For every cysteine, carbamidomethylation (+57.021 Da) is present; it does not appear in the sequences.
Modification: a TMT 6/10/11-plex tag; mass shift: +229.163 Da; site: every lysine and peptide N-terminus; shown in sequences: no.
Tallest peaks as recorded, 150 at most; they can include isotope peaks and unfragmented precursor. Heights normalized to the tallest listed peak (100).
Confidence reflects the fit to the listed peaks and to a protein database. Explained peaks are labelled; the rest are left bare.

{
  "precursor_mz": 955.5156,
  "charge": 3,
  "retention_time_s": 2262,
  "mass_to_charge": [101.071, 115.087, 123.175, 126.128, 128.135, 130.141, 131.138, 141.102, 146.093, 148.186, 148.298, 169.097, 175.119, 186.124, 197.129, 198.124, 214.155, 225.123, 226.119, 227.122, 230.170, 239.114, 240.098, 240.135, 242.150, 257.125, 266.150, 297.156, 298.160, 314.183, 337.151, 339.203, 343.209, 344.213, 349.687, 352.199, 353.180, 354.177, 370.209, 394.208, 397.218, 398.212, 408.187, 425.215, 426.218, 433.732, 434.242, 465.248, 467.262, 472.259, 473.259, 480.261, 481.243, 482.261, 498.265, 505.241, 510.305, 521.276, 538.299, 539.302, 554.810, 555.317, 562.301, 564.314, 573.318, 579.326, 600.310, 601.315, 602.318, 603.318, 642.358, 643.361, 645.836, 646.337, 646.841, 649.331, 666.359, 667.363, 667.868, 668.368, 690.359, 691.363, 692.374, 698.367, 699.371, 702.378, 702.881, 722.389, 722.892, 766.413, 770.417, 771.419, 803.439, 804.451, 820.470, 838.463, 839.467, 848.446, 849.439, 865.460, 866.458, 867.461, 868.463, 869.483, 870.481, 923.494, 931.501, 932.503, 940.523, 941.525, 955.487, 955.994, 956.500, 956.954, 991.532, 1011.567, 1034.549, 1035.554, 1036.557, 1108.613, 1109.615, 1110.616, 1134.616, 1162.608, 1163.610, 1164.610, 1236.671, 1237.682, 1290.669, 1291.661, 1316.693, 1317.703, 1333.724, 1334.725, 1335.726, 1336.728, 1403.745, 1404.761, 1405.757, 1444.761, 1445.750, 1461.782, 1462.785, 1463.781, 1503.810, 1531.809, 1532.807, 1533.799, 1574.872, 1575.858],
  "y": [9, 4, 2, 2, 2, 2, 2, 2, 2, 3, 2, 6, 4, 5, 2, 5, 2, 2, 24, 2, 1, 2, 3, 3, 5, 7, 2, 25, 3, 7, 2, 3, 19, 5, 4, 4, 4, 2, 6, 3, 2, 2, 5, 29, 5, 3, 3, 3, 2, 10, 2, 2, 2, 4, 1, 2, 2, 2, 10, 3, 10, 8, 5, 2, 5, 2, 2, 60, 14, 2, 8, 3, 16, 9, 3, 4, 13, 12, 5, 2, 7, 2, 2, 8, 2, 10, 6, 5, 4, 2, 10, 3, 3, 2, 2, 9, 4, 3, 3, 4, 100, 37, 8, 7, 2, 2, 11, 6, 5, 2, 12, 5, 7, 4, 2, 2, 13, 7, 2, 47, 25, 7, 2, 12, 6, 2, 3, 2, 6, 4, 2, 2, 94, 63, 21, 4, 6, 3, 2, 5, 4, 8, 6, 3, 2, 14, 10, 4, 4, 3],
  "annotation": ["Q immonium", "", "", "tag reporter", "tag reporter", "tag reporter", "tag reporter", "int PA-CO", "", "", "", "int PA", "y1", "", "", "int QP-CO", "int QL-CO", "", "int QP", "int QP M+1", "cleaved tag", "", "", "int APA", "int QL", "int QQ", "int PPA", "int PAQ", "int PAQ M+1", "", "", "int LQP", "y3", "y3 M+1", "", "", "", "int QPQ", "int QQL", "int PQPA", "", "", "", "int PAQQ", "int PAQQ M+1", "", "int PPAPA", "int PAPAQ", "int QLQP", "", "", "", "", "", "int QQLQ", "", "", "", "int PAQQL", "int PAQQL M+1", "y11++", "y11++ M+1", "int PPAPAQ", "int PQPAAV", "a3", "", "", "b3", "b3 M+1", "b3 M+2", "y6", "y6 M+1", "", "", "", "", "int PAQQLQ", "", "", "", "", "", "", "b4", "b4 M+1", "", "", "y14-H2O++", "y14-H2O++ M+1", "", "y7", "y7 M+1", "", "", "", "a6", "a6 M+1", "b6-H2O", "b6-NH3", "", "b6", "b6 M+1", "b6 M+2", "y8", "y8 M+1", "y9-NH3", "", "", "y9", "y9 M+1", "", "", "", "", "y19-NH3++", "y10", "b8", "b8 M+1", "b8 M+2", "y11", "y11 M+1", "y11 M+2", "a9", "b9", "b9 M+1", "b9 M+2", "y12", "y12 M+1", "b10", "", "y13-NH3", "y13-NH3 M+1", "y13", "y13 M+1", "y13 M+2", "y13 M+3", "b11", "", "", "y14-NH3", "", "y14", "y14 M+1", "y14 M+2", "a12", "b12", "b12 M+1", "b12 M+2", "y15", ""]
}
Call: NQEPPAPAQQLQPQPAAVQGLEPAR
Probability: 0.99
Mods: only the fixed ones
Elemental formula: C122[13C]4H203N36[15N]O39
Precursor mass error: +3.7 ppm
Share of listed intensity explained: 80%
Measured neutral mass: 2863.525 Da

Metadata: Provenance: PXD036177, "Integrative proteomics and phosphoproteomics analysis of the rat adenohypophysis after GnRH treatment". The sample was prepared from Rattus norvegicus. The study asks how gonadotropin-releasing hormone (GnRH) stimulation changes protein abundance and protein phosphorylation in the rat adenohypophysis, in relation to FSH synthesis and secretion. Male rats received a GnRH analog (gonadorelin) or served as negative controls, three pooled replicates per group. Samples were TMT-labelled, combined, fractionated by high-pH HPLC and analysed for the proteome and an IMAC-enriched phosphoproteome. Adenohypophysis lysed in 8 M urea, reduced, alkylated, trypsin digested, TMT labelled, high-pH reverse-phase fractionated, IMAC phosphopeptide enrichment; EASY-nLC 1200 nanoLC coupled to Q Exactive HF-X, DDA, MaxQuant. Conditions of this sample: material: adenohypophysis; multiplexed conditions: negative control and GnRH (gonadorelin) treated. Digestion of the proteins employed trypsin. The peptide ions were fragmented by HCD.